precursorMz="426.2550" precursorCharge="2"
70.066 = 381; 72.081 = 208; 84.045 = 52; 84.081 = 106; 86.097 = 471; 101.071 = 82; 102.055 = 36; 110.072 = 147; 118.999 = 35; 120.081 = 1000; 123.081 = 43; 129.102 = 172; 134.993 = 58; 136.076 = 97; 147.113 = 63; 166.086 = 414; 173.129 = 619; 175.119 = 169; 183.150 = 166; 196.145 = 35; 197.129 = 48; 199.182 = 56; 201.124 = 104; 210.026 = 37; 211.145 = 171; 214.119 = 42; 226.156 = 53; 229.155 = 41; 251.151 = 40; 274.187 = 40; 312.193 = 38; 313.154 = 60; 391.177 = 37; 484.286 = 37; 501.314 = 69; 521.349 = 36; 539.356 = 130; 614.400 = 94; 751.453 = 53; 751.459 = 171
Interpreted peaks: 166.086 -> y1 +F | 313.154 -> y2 +F | 226.156 -> b2 +KP | 539.356 -> b5 +LTV | 521.349 -> b5-H2O | 173.129 -> int TV-CO | 183.150 -> int PL-CO | 201.124 -> int TV | 211.145 -> int PL | 312.193 -> int PLT | 70.066 -> Imm-P | 72.081 -> Imm-V | 84.081 -> Imm-K-NH3 | 86.097 -> Imm-L/I | 120.081 -> Imm-F
Putative peptide: KPLTVFF [more likely than not]

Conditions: The study covers Chlamydomonas reinhardtii and Saccharomyces cerevisiae. Sample details: material: cell lysate; medium: full medium with 2% glucose; extract: GFP-Trap co-immunoprecipitation, on-bead tryptic digest. Digestion protease: trypsin. MS/MS acquired on Q Exactive HF. These are deconvoluted peaks, so an ion of higher charge, the precursor included, can appear at its 1+ m/z.